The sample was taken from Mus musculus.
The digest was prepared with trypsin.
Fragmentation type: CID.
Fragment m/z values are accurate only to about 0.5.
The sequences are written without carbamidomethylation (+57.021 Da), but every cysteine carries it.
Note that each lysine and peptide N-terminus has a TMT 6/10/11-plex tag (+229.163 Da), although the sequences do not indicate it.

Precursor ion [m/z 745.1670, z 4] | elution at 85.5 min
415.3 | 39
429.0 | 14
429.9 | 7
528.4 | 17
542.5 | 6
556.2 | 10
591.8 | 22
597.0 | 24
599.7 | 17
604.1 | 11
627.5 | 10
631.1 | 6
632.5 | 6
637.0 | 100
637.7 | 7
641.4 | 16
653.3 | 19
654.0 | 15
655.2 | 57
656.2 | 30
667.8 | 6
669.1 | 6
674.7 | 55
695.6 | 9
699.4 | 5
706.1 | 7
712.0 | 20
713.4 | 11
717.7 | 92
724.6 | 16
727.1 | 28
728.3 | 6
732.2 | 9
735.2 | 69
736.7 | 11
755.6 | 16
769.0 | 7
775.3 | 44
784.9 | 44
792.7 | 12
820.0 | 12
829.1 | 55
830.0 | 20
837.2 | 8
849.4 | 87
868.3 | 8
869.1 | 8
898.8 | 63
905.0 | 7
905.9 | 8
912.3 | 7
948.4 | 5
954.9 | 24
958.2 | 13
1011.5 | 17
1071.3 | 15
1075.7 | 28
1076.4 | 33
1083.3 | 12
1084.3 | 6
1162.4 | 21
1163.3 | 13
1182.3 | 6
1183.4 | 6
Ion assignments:
m/z 597.0: y11^2
m/z 653.3: y12^2 +L
m/z 735.2: y13^2 +Y
m/z 784.9: y14^2 +V
m/z 849.4: y15^2 +E
m/z 898.8: y16^2 +V
m/z 599.7: y16^3
m/z 948.4: y17^2 +V
m/z 1162.4: y21^2
m/z 775.3: y21^3
m/z 556.2: b3 +VQV
m/z 655.2: b4 +V
m/z 755.6: b12^2
m/z 837.2: b13^2 +Y
m/z 713.4: y6-18
m/z 627.5: a4
m/z 528.4: a3 or y10^2
m/z 656.2: b4 isotope
Proposed sequence: VQVVPESDVVEVYLHPGAVVFGRPR - confident, 99%
PTMs: only the fixed ones; Chemical formula: C134[13C]4H218N35[15N]O37; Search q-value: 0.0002; Protein match: Mitochondrial inner membrane m-AAA protease component paraplegin (Spg7, Q3ULF4); Location: 183-207; Organism: Mus musculus; Measured neutral mass: 2976.639 Da